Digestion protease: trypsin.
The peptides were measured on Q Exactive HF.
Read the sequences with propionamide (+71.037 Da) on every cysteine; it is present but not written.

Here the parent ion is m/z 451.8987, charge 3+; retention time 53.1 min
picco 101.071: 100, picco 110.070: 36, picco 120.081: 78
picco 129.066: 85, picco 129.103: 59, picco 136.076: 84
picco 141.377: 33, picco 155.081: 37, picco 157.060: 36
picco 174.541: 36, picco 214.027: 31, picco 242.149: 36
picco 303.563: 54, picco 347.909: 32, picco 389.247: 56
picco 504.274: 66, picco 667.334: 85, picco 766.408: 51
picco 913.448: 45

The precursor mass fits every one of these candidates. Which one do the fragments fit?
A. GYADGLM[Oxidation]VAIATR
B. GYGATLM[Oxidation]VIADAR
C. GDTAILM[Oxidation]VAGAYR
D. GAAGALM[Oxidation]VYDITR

Answer: D, GAAGALM[Oxidation]VYDITR. Matched b and y ions stand at 0 for A, 0 for B, 0 for C and 6 for D.

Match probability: 0.99
Peak labels: 101.071 a2+; 129.066 b2+; 136.076 imm Y; 242.149 int GAL; 389.247 y3+; 504.274 y4+; 667.334 y5+; 766.408 y6+; 913.448 y7+